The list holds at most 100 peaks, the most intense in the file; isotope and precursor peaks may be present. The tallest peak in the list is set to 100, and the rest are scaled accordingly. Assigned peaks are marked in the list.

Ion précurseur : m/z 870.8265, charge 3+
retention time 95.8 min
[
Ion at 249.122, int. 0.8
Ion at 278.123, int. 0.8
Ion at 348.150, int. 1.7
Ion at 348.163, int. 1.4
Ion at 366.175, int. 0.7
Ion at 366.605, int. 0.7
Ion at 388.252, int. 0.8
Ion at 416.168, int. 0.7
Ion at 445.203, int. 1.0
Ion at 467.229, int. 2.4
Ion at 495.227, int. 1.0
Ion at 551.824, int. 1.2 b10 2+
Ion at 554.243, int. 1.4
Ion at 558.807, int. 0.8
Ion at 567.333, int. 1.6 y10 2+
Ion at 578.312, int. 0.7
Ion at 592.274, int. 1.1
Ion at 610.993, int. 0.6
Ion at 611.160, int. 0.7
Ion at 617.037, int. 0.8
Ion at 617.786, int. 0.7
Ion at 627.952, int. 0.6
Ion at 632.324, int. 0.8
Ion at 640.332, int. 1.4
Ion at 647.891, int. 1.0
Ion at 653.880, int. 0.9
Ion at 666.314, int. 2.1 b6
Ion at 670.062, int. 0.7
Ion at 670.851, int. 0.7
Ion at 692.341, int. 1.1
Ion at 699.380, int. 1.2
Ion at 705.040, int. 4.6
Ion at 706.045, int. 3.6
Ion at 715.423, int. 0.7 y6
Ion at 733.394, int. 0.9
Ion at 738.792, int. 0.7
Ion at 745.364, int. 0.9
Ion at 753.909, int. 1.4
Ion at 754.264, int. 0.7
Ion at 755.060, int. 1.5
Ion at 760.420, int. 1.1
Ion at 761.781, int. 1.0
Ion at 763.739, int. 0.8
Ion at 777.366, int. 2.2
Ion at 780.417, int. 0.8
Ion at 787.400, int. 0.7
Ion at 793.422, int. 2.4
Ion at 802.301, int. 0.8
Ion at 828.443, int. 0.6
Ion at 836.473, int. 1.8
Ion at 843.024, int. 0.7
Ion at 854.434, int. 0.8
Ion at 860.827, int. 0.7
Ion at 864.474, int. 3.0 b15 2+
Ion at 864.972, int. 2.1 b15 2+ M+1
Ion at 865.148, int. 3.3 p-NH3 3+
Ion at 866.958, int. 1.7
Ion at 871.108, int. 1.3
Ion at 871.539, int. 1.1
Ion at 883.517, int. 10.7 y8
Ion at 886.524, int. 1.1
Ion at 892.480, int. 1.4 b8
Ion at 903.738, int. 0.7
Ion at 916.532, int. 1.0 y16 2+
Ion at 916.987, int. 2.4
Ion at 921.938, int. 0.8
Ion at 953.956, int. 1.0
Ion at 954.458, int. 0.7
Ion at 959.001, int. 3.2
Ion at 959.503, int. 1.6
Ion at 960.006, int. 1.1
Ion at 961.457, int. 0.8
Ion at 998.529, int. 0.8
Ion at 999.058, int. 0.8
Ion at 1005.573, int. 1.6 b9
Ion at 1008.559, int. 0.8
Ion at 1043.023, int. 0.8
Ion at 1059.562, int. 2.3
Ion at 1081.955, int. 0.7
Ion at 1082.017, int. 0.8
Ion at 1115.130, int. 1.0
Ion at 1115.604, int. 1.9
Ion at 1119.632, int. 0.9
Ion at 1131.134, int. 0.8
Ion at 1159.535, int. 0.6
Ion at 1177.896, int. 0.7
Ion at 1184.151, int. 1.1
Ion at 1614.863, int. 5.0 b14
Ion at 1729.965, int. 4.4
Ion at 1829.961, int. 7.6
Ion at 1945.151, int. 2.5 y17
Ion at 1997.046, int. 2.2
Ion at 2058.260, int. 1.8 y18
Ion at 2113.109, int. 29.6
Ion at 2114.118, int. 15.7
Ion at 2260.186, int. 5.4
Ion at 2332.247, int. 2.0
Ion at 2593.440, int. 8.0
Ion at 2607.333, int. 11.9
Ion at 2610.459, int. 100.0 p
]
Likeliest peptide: NVDSHLILLPFVEHLPAVIEQVK
Confidence in the match: fairly confident, 90%
Elemental formula: C122H196N30O33
Calculated monoisotopic mass: 2609.4581 Da
Intensity explained: 44%
Backbone bonds with an ion: 10 of 22
Measured neutral mass: 2609.458 Da
Order not shown by the fragments: N1-H5, F11-E13, P16-A17, V18-K23
Probably co-isolated: FEAFPVSPPEHIAAAHIETFAVAR [z=3] - b5 592.274, y7 793.422, y17 1829.961, y20 2113.109, y21 2260.186

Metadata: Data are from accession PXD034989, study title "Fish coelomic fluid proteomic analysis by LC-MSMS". For digestion, trypsin was used. The peptides were measured on timsTOF Pro.